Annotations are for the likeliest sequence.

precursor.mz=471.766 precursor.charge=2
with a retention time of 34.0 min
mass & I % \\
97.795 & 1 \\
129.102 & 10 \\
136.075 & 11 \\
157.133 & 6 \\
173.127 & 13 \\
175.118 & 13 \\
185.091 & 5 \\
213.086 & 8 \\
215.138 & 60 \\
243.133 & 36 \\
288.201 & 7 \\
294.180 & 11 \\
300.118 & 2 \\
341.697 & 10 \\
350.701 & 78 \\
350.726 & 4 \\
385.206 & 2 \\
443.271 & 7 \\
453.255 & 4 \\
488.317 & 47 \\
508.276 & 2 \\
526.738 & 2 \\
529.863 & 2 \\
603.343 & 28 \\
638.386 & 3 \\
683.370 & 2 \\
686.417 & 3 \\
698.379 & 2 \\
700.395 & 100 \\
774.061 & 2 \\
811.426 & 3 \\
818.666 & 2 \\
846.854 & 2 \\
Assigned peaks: y1 +R 175.118; y2 +L 288.201; y4 +SI 488.317; y5 +D 603.343; y6 +P 700.395; y6(2+) 350.701; b2 +IE 243.133; y6-NH3 683.370; y6-H2O(2+) 341.697; y7-H2O 811.426; a2 215.138; internal PD-CO 185.091; internal PD 213.086; internal PDS 300.118
Best candidate: IEPDSILR
Match probability: 0.98
PTMs: none
Theoretical neutral mass: 941.5182 Da
Share of listed intensity explained: 82%
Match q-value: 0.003
Species: Mycolicibacterium smegmatis
Residues the ladder does not order: I1-E2, S5-I6

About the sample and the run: The specimen is from Mycolicibacterium smegmatis. Recorded for this sample: material: cells; genotype: ApeB-FLAG; treatment: anhydrotetracycline induction; dose: 10 ng/mL anhydrotetracycline; time: stationary phase (24 h); medium: Middlebrook 7H9 with 0.2% glycerol and 0.05% Tween 80; extract: anti-FLAG immunoprecipitation eluate. Proteins were digested with trypsin. The measurements used Orbitrap Fusion Lumos as the mass spectrometer and HCD for fragmentation.